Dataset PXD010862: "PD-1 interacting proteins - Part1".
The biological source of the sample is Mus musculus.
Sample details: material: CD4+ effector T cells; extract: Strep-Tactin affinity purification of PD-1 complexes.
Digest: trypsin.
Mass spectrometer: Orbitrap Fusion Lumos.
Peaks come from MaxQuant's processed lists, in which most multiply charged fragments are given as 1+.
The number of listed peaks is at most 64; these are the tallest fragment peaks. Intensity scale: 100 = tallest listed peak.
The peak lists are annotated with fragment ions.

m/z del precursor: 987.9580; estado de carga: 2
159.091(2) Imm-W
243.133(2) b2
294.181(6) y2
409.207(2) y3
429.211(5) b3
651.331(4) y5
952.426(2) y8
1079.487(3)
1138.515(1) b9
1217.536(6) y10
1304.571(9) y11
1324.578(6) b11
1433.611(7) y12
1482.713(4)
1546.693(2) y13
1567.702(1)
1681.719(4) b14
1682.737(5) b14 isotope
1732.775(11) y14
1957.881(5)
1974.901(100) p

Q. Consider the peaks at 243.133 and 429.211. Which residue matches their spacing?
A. The two peaks differ by 186.078; this matches tryptophan (W), residue mass 186.079.

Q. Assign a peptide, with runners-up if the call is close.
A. IEWLESHQDADIEDFK
How sure: high

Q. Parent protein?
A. Endoplasmic reticulum chaperone BiP (Hspa5, P20029), residues 603 to 618.

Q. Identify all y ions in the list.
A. y2, y3, y5, y8, y10, y11, y12, y13 and y14.

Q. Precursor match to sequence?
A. m/z (calc) = 987.9576; error = +0.4 ppm.

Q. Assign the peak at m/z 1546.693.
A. m/z: 1546.693 | Ion: y13 | Description: the last 13 residues (LESHQDADIEDFK), charge 1+